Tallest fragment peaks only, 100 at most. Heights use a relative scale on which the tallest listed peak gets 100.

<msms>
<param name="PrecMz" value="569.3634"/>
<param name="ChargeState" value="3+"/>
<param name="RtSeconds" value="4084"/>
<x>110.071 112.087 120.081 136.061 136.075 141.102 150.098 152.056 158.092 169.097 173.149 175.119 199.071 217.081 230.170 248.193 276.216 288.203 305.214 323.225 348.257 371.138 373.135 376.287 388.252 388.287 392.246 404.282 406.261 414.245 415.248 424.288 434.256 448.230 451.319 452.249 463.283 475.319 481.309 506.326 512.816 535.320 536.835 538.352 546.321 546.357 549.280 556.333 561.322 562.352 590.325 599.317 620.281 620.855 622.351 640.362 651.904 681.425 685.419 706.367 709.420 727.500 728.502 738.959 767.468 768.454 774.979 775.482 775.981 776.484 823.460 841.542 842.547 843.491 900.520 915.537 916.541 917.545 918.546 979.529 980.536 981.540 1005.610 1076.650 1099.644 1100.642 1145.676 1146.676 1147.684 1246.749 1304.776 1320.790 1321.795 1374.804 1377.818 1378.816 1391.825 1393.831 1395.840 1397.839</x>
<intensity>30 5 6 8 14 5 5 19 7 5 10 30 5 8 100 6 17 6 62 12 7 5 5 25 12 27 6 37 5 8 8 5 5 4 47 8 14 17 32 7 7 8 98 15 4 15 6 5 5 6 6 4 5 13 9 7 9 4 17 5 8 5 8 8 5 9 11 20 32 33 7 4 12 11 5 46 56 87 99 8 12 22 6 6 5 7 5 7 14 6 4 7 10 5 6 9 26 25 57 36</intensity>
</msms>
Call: [+304.2071]-VAAYNK[+304.2071]K[+304.2071] [0.90]
Error: -1.4 ppm
Bond coverage: 6 of 6
Protein: Bifunctional 3'-phosphoadenosine 5'-phosphosulfate synthase 1 (PAPSS1, O43252)
Position in protein: 562-568
Organism: Homo sapiens
Labelled peaks:
305.214: intact tag
451.319: y1
404.282: b1
376.287: a1
475.319: b2
546.357: b3
136.075: immonium Y
651.904: y6(2+)
709.420: b4
823.460: b5
681.425: a4

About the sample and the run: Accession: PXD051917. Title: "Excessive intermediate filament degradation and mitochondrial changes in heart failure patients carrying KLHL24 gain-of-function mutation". Source species: Homo sapiens. Digestion: trypsin. Which instrument and fragmentation? Orbitrap Exploris 480 and HCD.